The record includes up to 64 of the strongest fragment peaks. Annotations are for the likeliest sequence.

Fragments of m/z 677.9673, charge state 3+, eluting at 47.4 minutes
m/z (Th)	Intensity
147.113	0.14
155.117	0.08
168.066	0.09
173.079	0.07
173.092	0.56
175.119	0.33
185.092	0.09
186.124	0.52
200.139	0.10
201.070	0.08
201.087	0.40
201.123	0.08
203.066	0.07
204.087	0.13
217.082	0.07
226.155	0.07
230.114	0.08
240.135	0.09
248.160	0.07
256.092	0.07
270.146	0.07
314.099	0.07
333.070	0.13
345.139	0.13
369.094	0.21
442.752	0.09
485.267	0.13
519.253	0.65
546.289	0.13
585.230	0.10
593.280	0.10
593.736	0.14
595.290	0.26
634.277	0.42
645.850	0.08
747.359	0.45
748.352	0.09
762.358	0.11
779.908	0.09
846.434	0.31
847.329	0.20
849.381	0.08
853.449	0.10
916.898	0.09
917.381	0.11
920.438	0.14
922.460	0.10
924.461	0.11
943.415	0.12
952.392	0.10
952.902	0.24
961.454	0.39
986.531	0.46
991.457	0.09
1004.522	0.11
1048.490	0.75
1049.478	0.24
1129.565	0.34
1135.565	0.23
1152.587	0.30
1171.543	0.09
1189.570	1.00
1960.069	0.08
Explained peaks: y1 +R 175.119, y4 +SQE 519.253, y5 +D 634.277, y6 +I 747.359, y7 +V 846.434, y8 +D 961.454, y9 +S 1048.490, y10^2 +H 593.280, y17^2 952.392, b2 +KA 200.139, b8 847.329, b11^2 +HSD 593.736, b3-NH3 270.146, b11-NH3^2 585.230, internal-SQE 345.139
Shortlist: {"KASDDSNEHSDVIDSQER": "confident"}
Error: +1.2 ppm
Bonds covered: 10 of 17
Protein: Osteopontin isoform a (SPP1, F7F5M6)
Protein's organism: Macaca mulatta

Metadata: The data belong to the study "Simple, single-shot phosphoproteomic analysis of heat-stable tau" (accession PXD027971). The study's record names Macaca mulatta and Rattus norvegicus. Recorded for this sample: material: dorsolateral prefrontal cortex; time: 25.3 years of age; age group: aged; extract: heat-stable fraction, total lysate (unenriched). Protease for the digest: trypsin. Acquisition instrument: Q Exactive.